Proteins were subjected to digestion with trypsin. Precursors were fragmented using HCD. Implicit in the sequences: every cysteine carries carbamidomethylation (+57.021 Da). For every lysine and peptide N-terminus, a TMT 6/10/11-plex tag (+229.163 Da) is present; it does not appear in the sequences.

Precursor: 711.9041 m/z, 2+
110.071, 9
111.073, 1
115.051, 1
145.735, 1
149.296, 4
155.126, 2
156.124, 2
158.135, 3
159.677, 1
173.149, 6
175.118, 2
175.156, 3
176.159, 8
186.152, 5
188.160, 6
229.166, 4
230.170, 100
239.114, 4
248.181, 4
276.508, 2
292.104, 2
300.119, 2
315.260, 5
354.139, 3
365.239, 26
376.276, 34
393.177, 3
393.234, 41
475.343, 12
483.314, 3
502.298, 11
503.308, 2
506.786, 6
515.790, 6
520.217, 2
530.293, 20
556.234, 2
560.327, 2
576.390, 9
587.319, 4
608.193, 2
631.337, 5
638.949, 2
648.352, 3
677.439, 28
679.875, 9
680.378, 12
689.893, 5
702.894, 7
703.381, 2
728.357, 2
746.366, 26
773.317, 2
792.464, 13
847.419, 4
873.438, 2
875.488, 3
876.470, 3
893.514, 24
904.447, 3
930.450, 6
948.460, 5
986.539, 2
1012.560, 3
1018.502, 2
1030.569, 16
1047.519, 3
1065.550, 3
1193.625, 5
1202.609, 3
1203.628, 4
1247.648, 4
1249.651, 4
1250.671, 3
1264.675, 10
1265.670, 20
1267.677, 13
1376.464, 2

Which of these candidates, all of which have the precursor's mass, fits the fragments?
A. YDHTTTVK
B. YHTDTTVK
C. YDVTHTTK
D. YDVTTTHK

Best fit: B
b and y ions matched in the spectrum: 11 for A, 14 for B, 5 for C and 5 for D.

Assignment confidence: secure, 99%
Ions assigned: immonium H (110.07); immonium H isotope (111.07); intact tag (230.17); HT internal (239.11); HTD internal (354.14); a1 (365.24); y1 (376.28); b1 (393.23); y2 (475.34); a2 (502.30); y7-H2O^2+ (506.79); y7^2+ (515.79); b2 (530.29); y3 (576.39); b3 (631.34); y4 (677.44); parent-H2O^2+ (702.89); b4-H2O (728.36); b4 (746.37); y5 (792.46); b5 (847.42); y6 (893.51); b6-H2O (930.45); b6 (948.46); y7-H2O (1012.56); y7 (1030.57)